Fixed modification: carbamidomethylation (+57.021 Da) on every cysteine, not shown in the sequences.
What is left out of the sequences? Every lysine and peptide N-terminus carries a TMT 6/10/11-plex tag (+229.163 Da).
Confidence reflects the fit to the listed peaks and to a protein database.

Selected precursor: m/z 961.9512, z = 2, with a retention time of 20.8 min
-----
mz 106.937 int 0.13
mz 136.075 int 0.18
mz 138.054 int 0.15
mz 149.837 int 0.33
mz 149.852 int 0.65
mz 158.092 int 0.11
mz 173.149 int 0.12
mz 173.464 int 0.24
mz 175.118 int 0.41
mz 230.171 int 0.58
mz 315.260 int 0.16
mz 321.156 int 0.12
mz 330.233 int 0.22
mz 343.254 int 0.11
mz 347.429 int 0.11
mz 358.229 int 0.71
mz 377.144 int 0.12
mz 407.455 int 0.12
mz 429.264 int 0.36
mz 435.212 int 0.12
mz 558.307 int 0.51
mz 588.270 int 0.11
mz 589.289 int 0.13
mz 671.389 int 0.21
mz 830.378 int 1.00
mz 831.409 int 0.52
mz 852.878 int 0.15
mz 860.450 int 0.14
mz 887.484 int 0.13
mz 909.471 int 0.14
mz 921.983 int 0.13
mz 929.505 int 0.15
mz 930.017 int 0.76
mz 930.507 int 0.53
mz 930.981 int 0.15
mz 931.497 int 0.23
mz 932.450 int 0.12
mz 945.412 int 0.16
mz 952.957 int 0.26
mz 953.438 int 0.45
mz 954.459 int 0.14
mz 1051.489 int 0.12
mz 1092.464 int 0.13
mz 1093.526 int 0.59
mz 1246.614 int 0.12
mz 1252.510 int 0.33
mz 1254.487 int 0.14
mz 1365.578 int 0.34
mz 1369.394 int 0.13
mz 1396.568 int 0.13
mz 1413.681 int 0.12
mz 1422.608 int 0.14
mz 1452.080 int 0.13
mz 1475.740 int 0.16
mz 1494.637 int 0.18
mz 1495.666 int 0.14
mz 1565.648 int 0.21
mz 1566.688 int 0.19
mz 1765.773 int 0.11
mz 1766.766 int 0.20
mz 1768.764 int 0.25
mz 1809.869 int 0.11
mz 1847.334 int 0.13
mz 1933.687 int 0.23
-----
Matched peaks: 136.075 is Imm-Y, 158.092 is y1-NH3, 175.118 is y1, 230.171 is cleaved tag, 321.156 is y2-NH3, 330.233 is a1, 358.229 is b1, 377.144 is internal-FDN, 429.264 is b2, 558.307 is b3, 588.270 is y4, 671.389 is b4, 830.378 is y6, 831.409 is b5, 945.412 is y7, 952.957 is p-H2O²⁺, 953.438 is p-NH3²⁺, 1092.464 is y8, 1093.526 is b7, 1252.510 is y9, 1365.578 is y10, 1494.637 is y11, 1565.648 is y12
Peptide call: QAELCFDNQSYYR [almost certain]
Modifications: only the fixed ones; Chemical formula: C81[13C]4H124N21[15N]O27S; Error: +2.4 ppm; Share of listed intensity explained: 50%; Backbone bonds with an ion: 9 of 12; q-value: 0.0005; Measured neutral mass: 1921.888 Da; Order not shown by the fragments: N8-Q9, S10-Y12

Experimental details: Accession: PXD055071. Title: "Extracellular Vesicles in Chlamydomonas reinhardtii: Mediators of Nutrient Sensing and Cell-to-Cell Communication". The sample originates from Chlamydomonas reinhardtii. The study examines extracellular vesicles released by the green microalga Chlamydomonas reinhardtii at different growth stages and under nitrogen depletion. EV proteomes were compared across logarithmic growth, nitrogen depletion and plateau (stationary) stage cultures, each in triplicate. Recorded for this sample: material: extracellular vesicles from culture medium. The protease used was trypsin. Peptides were fragmented with HCD and the spectra were recorded on Orbitrap Fusion.